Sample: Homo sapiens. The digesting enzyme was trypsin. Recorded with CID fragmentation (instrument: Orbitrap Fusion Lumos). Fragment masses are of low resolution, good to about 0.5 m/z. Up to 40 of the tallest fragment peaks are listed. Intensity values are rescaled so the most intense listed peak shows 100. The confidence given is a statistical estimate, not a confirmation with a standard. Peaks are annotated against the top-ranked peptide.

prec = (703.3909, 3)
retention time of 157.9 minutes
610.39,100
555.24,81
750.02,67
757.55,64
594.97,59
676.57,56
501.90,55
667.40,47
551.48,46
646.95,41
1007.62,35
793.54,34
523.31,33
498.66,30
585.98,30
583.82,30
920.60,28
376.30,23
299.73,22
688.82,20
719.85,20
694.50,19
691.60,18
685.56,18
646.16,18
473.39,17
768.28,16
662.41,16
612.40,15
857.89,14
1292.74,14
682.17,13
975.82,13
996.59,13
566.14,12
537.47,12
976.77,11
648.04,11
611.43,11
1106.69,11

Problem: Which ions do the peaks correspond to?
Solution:
  299.73 b3^2
  376.30 y1
  501.90 b6^2
  523.31 y2
  551.48 b7^2
  585.98 b8-18^2
  594.97 b8^2
  610.39 y3
  611.43 y3 13C
  667.40 b9-18^2
  676.57 b9^2
  694.50 b4-17
  750.02 b10^2
  757.55 y4
  793.54 b11^2
  857.89 b12-18^2
  920.60 y5
  1007.62 y6
  1106.69 y7

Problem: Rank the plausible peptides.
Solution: (+229.16)-RPDIYQVSYFSFK(+229.16)
Reliability: 0.99

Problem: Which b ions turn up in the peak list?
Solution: b3, b6, b7, b8, b9, b10 and b11.